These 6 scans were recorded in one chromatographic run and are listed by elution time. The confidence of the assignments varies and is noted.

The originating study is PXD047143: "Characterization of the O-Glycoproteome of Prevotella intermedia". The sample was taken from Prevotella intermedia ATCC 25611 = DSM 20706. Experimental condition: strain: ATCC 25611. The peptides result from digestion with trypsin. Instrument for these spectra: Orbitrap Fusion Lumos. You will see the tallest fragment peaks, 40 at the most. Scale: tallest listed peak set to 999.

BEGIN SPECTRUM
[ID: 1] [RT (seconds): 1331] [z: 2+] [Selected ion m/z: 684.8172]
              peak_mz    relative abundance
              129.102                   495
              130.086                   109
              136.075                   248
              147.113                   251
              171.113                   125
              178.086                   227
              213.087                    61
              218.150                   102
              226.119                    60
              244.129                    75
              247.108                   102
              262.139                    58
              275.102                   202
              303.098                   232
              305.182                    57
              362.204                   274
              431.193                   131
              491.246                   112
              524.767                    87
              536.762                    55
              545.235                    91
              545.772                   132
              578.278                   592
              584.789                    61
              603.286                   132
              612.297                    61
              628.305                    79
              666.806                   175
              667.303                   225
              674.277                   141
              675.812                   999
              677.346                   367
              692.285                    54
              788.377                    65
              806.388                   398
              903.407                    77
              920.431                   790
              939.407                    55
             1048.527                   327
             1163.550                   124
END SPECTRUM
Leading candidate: (+42.01)-YDKNEVSEGSAK
Estimated confidence: 0.90
Precursor error: -0.5 ppm
Observed mass: 1367.620 Da
Fragment annotation:
129.10 → y1-H2O
130.09 → y1-NH3
136.08 → immonium Y
147.11 → y1
178.09 → a1
218.15 → y2
244.13 → internal DK
303.10 → b2-H2O
305.18 → y3
362.20 → y4
431.19 → b3-H2O
491.25 → y5
524.77 → y10++
545.24 → b4-H2O
578.28 → y6
674.28 → b5-H2O
675.81 → precursor-H2O++
677.35 → y7
692.29 → b5
788.38 → y8-H2O
806.39 → y8
903.41 → y9-NH3
920.43 → y9
1048.53 → y10
1163.55 → y11

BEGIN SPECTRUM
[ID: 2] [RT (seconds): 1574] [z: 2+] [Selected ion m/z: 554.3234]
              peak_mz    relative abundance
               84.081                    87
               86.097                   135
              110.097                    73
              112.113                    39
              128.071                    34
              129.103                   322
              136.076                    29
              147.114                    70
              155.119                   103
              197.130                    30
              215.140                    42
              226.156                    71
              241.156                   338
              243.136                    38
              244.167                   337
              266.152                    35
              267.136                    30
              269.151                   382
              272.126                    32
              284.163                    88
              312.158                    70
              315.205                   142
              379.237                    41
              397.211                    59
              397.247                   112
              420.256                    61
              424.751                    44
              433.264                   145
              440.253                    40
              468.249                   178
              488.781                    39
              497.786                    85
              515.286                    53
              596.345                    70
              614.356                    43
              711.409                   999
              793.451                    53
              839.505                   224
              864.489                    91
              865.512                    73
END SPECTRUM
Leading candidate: (+26.02)-IEKPVAEAPK
Estimated confidence: 0.40
Could also be: none of these 0.60
Observed mass: 1106.632 Da
Fragment annotation:
84.08 → immonium K-NH3
86.10 → immonium L/I
112.11 → a1
129.10 → y1-H2O
147.11 → y1
197.13 → internal PV
226.16 → y2-H2O
241.16 → a2
244.17 → y2
269.15 → b2
272.13 → internal AEA
315.21 → y3
379.24 → b3-H2O
397.21 → internal PVAE
397.25 → b3
420.26 → y8++
468.25 → internal PVAEA
515.29 → y5
596.35 → y6-H2O
614.36 → y6
711.41 → y7
793.45 → b7
839.51 → y8
864.49 → b8

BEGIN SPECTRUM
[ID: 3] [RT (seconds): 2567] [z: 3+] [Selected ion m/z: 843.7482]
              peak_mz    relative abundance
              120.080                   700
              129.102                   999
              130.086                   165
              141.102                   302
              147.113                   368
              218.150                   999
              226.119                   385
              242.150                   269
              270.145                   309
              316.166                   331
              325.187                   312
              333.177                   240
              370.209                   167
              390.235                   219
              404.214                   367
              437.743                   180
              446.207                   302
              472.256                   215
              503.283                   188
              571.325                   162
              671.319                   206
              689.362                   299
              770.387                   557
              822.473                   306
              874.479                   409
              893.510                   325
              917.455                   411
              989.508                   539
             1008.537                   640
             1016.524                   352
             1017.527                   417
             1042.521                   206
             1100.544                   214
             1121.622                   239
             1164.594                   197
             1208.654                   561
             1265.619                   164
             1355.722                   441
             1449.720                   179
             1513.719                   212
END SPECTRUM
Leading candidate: KMDAPQVFVFTM(+15.99)QN(+0.98)GKWVADAK at M+1
Estimated confidence: 0.90
Observed mass: 2528.223 Da (M+1 peak)
Fragment annotation:
120.08 → immonium F
129.10 → y1-H2O
130.09 → y1-NH3
147.11 → y1
218.15 → y2
226.12 → internal PQ
325.19 → internal PQV
333.18 → y3
404.21 → y4
437.74 → y8++
446.21 → b4
472.26 → internal PQVF
503.28 → y5
571.33 → internal PQVFV
671.32 → b6
689.36 → y6
770.39 → b7
874.48 → y8
917.46 → b8
989.51 → y9
1016.52 → b9
1017.53 → b9 13C
1100.54 → y10-NH3

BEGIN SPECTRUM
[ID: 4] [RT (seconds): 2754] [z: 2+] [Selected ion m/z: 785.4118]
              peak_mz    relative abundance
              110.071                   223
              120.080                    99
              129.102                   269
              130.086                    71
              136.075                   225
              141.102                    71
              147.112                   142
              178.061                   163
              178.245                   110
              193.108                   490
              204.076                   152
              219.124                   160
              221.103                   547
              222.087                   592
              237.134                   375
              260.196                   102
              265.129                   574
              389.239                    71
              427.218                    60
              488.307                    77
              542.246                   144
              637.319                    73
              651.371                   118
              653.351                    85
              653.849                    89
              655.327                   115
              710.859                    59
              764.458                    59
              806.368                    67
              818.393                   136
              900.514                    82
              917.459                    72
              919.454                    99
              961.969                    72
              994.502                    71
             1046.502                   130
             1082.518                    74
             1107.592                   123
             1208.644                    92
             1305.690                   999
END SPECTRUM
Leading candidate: (+26.02)-THPTIDDIYVELK
Estimated confidence: 0.80
Could also be: none of these 0.20
Observed mass: 1568.809 Da
Fragment annotation:
110.07 → immonium H
129.10 → y1-H2O
130.09 → y1-NH3
136.08 → immonium Y
147.11 → y1
237.13 → a2
260.20 → y2
265.13 → b2
389.24 → y3
427.22 → internal PTID
488.31 → y4
542.25 → internal PTIDD
651.37 → y5
653.35 → y11++
653.85 → y11++ 13C
655.33 → internal PTIDDI
764.46 → y6
806.37 → b7
919.45 → b8
994.50 → y8
1082.52 → b9
1107.59 → y9
1208.64 → y10
1305.69 → y11

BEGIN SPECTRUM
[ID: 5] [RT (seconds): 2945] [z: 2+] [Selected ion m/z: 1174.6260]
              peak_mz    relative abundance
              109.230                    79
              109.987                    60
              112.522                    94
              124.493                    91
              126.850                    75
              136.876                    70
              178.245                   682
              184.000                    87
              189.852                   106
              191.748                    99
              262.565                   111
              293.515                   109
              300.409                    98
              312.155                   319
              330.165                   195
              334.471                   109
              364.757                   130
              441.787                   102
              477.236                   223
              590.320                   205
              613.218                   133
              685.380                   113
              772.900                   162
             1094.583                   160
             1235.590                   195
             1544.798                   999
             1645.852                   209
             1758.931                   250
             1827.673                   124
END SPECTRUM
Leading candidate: ETVFILTPVLSDEQMKEAVAK
Estimated confidence: 0.90
Precursor error: +1.3 ppm
Observed mass: 2347.237 Da
Fragment annotation:
312.16 → b3-H2O
330.17 → b3
477.24 → b4
590.32 → b5
685.38 → b6-H2O
772.90 → y14++
1235.59 → y11
1544.80 → y14
1645.85 → y15
1758.93 → y16

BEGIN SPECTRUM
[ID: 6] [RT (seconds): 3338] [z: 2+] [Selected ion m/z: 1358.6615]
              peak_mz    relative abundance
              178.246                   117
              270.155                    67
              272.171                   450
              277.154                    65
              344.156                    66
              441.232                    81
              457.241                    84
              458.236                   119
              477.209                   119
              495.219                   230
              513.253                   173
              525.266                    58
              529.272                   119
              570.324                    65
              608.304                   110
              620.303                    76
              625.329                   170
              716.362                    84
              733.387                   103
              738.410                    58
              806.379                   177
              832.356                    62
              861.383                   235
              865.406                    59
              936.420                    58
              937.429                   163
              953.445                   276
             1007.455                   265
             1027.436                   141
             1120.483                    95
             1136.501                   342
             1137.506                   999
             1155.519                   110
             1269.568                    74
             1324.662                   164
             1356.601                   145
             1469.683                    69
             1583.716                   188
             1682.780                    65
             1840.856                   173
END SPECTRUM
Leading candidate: YINTQLLGT(-18.01)VNFSNWFGGYTGEPR
Estimated confidence: 0.15
Could also be: YINTQLLGTVNFSNWFGGYT(-18.01)GEPR 0.10; YINTQLLGTVNFS(-18.01)NWFGGYTGEPR 0.10; none of these 0.65
The site of the modification is ambiguous.
Observed mass: 2715.308 Da
Fragment annotation, assuming the first:
272.17 → y2
277.15 → b2
458.24 → y4
620.30 → b5
716.36 → b6-NH3
733.39 → b6